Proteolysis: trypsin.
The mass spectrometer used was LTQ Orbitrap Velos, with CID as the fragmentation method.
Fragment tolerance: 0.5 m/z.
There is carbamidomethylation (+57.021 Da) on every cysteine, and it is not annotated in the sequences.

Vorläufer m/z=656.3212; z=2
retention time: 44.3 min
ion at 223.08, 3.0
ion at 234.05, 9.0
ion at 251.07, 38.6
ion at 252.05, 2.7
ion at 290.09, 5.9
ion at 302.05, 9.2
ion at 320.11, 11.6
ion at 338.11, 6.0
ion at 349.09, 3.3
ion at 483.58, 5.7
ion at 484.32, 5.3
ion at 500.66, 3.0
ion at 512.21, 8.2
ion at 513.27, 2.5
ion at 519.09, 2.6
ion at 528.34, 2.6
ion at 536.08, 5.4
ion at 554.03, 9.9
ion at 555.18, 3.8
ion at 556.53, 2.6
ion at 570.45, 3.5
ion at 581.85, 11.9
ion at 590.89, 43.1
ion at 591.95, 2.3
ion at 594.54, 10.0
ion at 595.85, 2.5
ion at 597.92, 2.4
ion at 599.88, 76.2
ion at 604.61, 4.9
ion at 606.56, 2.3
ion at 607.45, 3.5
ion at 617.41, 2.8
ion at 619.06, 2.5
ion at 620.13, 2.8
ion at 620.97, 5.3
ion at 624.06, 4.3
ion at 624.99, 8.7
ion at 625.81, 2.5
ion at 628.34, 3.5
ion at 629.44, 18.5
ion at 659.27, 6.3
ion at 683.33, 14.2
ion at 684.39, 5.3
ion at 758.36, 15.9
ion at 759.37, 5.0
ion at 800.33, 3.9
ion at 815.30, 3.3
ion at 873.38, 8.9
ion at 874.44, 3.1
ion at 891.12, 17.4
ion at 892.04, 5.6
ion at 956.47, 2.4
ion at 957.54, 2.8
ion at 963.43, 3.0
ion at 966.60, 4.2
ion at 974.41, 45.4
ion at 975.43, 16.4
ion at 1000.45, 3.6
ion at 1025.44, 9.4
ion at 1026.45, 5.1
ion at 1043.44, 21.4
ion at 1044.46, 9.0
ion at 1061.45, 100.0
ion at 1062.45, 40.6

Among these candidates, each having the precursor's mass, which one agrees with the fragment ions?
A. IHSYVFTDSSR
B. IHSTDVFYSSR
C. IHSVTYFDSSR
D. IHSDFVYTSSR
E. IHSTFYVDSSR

Selected: B, IHSTDVFYSSR. Totals of matched b and y ions: 7 for A, 13 for B, 7 for C, 7 for D and 8 for E.

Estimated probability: 0.99
What each peak is:
- 349.09: y3
- 512.21: y4
- 659.27: y5
- 758.36: y6
- 873.38: y7
- 974.41: y8
- 1061.45: y9
- 599.88: y10++
- 251.07: b2
- 338.11: b3
- 800.33: b7
- 963.43: b8
- 956.47: y8-H2O
- 1043.44: y9-H2O
- 590.89: y10-H2O++
- 234.05: b2-NH3
- 320.11: b3-H2O
- 223.08: a2
- 513.27: y4 M+1
- 759.37: y6 M+1
- 874.44: y7 M+1
- 975.43: y8 M+1
- 1062.45: y9 M+1